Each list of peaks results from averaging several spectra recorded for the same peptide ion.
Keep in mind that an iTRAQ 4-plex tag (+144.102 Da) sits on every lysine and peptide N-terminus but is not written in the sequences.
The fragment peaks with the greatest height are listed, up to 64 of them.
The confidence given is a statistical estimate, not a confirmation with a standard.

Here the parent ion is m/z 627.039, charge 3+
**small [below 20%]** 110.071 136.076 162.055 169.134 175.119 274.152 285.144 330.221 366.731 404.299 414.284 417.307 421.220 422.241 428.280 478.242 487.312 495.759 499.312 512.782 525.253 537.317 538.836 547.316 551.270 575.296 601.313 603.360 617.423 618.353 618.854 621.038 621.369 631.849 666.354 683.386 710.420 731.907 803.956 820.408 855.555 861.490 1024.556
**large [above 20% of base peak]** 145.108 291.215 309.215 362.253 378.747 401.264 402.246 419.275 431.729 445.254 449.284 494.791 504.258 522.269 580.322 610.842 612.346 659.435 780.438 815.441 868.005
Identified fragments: 291.22: y1 +K; 617.42: y4 +LGR; 309.22: y4^2+; 366.73: y5^2+ +D; 861.49: y6 +E; 1024.56: y7 +Y; 512.78: y7^2+; 610.84: y9^2+ +PV; 731.91: y11^2+ +LE; 417.31: b1 +K; 659.44: b3 +LE; 330.22: b3^2+; 378.75: b4^2+ +P; 855.56: b5 +V; 428.28: b5^2+; 631.85: b8^2+ +YED; 487.31: y3-NH3; 422.24: y6-H2O^2+; 666.35: y10-H2O^2+; 419.28: b5-H2O^2+; 621.04: prec-H2O^3+; 621.37: prec-NH3^3+; 136.08: imm. Y; 145.11: tag ion
Proposed sequence: KLEPVYEDLGRK
How sure: high
Next best: n/a
PTMs: only the fixed ones | Explained intensity: 35% | Cleavages seen: 8 of 11 | Order taken from the database: L2-E3, L9-R11

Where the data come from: The sample was prepared from Plasmodium falciparum. Fragmentation type: HCD.